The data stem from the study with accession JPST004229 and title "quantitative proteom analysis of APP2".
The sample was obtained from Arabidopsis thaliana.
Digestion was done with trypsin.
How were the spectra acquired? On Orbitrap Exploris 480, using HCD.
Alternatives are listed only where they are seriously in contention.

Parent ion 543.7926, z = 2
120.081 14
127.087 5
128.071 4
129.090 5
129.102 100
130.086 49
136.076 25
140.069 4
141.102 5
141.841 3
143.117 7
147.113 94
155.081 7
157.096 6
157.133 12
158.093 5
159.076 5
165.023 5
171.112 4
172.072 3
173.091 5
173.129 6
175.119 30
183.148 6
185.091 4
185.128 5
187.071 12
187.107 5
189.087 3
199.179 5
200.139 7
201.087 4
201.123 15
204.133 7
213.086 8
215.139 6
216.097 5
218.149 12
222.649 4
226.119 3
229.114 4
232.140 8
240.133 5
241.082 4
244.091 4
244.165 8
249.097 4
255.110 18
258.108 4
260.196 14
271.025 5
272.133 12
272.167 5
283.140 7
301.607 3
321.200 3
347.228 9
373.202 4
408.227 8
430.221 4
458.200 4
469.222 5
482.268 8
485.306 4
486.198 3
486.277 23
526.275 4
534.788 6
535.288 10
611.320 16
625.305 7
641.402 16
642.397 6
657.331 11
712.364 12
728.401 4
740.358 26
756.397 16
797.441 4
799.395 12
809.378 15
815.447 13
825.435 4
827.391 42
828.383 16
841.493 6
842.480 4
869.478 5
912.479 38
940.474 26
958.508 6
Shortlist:
- DRPIEESLK (99%)
Modifications: none | Chemical formula: C46H79N13O17 | Precursor error: -1.0 ppm | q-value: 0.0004 | Neutral mass: 1085.571 Da | Order not fixed by the main ion series: P3-I4
Assignments: y1-H2O (129.10) | y1-NH3 (130.09) | y1 (147.11) | b2-NH3 (255.11) | y2 (260.20) | b2 (272.13) | y3 (347.23) | y7^2 (408.23) | b4 (482.27) | y8^2 (486.28) | prec-H2O^2 (534.79) | prec-NH3^2 (535.29) | b5 (611.32) | a6 (712.36) | b6 (740.36) | y7-H2O (797.44) | a7 (799.40) | b7-H2O (809.38) | y7 (815.45) | b7 (827.39) | a8 (912.48) | b8 (940.47)